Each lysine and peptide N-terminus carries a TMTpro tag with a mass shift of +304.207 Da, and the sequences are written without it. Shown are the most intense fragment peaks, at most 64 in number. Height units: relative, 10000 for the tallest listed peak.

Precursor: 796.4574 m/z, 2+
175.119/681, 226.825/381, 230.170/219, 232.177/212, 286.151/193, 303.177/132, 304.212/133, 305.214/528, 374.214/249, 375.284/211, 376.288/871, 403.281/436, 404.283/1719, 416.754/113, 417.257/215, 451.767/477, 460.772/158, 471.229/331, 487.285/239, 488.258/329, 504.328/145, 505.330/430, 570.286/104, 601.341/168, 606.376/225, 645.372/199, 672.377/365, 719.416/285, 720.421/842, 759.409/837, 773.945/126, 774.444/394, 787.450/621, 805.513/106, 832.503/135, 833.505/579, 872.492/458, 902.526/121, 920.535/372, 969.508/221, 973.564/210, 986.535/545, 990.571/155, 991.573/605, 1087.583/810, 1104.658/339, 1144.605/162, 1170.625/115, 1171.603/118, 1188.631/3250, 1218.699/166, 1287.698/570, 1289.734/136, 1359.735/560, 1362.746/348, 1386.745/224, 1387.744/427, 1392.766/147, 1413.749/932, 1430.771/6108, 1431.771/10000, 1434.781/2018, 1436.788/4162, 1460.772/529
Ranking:
#1 VTTNISALNAQR: 50%
#2 VTTNISAINAQR: 50%
Mass alone cannot separate the I and L versions.
Neutral mass: 1590.900 Da
Peaks accounted for, taking the likeliest candidate: y1+ = 175.119, y2-NH3+ = 286.151, y2+ = 303.177, whole tag = 305.214, y3+ = 374.214, a1+ = 376.288, b1+ = 404.283, y4-NH3+ = 471.229, y4+ = 488.258, b2+ = 505.330, y5+ = 601.341, b3+ = 606.376, y6+ = 672.377, b4+ = 720.421, y7+ = 759.409, precursor-H2O++ = 787.450, a5+ = 805.513, b5+ = 833.505, y8+ = 872.492, b6-H2O+ = 902.526, b6+ = 920.535, y9-NH3+ = 969.508, b7-H2O+ = 973.564, y9+ = 986.535, b7+ = 991.573, y10+ = 1087.583, b8+ = 1104.658, y11-H2O+ = 1170.625, y11-NH3+ = 1171.603, y11+ = 1188.631, b9+ = 1218.699, b10+ = 1289.734

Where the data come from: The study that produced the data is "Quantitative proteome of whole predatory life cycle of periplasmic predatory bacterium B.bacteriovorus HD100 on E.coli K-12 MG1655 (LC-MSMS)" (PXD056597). The sample under study is from Bdellovibrio bacteriovorus HD100. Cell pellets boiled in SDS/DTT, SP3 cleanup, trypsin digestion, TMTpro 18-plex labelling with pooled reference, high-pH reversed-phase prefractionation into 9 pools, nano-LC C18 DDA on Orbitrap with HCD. Sample details: strain: HD100 and K-12 MG1655; material: cell pellet; genotype: wild type; medium: Ca/HEPES buffer. Cleaved with trypsin. Mass spectrometer: Orbitrap Fusion Lumos.